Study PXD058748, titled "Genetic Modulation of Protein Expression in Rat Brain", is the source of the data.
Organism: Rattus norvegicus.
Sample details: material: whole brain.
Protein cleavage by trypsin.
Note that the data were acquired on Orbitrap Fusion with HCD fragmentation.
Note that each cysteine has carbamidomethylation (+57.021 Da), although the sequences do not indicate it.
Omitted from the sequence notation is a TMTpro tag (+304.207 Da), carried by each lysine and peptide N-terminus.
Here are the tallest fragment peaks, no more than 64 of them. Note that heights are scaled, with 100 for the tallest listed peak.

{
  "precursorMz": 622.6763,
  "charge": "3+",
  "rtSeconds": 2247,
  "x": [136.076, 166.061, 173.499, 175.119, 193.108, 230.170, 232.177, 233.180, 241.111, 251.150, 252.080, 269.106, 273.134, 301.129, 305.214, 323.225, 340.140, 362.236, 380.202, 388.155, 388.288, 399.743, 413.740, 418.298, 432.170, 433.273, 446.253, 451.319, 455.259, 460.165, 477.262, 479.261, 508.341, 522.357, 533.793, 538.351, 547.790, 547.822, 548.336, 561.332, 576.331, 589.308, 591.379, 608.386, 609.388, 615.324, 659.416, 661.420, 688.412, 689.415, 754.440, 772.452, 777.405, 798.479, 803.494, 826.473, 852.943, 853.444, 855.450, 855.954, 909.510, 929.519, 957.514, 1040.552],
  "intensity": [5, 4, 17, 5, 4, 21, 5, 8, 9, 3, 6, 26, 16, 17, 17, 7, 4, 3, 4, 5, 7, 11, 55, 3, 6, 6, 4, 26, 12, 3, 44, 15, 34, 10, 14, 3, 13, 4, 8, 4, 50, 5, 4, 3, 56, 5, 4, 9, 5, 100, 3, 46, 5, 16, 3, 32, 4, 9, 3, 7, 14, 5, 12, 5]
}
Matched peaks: 136.076 immonium Y; 241.111 int(HM-CO); 251.150 int(LH); 269.106 int(HM); 273.134 int(HY-CO); 301.129 int(HY); 305.214 cleaved tag; 362.236 b(1); 413.740 b(5)²⁺; 432.170 int(MHY); 446.253 y(5)-H2O²⁺; 451.319 y(1); 455.259 y(5)²⁺; 477.262 b(2); 479.261 b(6)²⁺; 508.341 y(2); 547.790 b(7)²⁺; 548.336 a(3); 576.331 b(3); 589.308 y(7)²⁺; 591.379 y(3)-H2O; 609.388 y(3); 661.420 a(4); 689.415 b(4); 754.440 y(4)-H2O; 772.452 y(4); 798.479 a(5); 826.473 b(5); 909.510 y(5); 929.519 a(6); 957.514 b(6); 1040.552 y(6)
Putative IDs:
- GDVLHMHYTGK, probability 99%
Modifications: only the fixed ones
Chemical formula: C71[13C]14H134N18[15N]4O22S
Precursor mass error: -2.4 ppm
Intensity explained: 77%
Bonds covered: 10 of 10
Precursor neutral mass: 1865.007 Da